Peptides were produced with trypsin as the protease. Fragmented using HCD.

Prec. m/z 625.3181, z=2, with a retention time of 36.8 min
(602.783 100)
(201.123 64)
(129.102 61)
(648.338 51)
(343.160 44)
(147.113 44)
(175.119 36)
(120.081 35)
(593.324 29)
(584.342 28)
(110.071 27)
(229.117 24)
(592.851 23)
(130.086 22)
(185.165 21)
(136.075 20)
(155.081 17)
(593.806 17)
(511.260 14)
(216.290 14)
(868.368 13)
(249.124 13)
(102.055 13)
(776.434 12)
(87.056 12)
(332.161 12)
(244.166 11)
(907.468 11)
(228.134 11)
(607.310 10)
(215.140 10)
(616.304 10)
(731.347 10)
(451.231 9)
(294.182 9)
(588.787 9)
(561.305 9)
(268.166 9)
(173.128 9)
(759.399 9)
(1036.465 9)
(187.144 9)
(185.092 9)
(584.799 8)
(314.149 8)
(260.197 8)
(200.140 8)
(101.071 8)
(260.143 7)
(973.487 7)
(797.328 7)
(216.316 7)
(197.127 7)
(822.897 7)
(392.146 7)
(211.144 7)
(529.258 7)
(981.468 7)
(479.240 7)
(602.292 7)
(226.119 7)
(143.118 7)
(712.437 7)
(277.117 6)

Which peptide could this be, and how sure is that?
  DLNMKPGM(+15.99)SLK, very strong

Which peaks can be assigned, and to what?
imm. N (87.06), y1-H2O (129.10), y1-NH3 (130.09), y1 (147.11), a2 (201.12), b2 (229.12), y2 (260.20), b3 (343.16), y9^2 (511.26), y6-CH4SO (584.34), b5 (602.29), precursor-H2O^2 (616.30), y6 (648.34), y7-CH4SO (712.44), y7-NH3 (759.40), y7 (776.43), y8 (907.47)

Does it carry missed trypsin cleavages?
None present.

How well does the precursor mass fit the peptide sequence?
The expected m/z is 625.3176, making the error +0.8 ppm.

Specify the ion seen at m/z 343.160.
The annotation at m/z 343.160 is b3, which stands for the first 3 residues (DLN), charge 1+.